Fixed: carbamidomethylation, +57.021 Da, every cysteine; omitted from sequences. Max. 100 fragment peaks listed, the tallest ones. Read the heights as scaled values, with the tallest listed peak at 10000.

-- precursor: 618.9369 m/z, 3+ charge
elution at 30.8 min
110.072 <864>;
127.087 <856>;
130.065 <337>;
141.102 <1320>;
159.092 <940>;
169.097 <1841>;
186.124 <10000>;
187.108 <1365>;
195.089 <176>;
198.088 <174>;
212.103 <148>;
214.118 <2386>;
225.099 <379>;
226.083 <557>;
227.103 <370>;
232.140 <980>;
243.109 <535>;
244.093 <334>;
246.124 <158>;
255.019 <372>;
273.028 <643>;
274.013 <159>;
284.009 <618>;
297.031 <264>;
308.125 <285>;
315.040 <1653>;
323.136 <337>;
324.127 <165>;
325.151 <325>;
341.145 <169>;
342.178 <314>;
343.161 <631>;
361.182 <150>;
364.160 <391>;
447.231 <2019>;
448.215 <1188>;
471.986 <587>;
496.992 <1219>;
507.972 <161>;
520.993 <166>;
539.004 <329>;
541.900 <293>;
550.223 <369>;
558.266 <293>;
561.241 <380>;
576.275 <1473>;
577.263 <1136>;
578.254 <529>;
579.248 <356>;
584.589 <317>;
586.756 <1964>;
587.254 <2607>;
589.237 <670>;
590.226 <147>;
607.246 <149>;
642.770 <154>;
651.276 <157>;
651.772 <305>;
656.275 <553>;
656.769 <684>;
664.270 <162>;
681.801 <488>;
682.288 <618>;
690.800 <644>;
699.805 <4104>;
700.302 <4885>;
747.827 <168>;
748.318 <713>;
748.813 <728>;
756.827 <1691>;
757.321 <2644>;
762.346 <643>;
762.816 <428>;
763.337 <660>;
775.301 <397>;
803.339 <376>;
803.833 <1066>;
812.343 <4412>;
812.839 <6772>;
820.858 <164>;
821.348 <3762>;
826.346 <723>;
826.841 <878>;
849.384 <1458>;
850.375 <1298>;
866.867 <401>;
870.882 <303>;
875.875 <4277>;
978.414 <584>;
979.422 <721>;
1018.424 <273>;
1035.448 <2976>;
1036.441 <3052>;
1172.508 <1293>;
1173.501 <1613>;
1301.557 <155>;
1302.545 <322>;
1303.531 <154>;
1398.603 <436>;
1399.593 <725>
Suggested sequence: NVQ(deam)NPEHGESWESQGR, medium / NVQN(deam)PEHGESWESQGR, very low
Protein: Zinc finger protein with KRAB and SCAN domains 4 (ZKSCAN4, Q969J2) | Organism: Homo sapiens
Explained peaks, assuming the first:
- 232.140: y2
- 447.231: y4
- 576.275: y5
- 762.346: y6
- 849.384: y7
- 1035.448: y9
- 1172.508: y10
- 586.756: y10 2+
- 1301.557: y11
- 651.276: y11 2+
- 1398.603: y12
- 699.805: y12 2+
- 756.827: y13 2+
- 821.348: y14 2+
- 870.882: y15 2+
- 214.118: b2
- 343.161: b3
- 812.343: b14 2+
- 558.266: y5-H2O
- 1018.424: y9-NH3
- 642.770: y11-NH3 2+
- 690.800: y12-H2O 2+
- 747.827: y13-H2O 2+
- 812.839: y14-NH3 2+
- 325.151: b3-H2O
- 803.339: b7-NH3
- 186.124: a2
- 195.089: int. HG
- 212.103: int. NP
- 227.103: int. PE
- 244.093: int. Q(deam)N
- 341.145: int. Q(deam)NP
- 364.160: int. PEH
- 550.223: int. PEHGE
- 110.072: immonium H
- 159.092: immonium W
- 587.254: y10 2+ iso1
- 700.302: y12 2+ iso1
- 757.321: y13 2+ iso1

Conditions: Biological source: Homo sapiens. Digested with trypsin. Precursors were fragmented using HCD.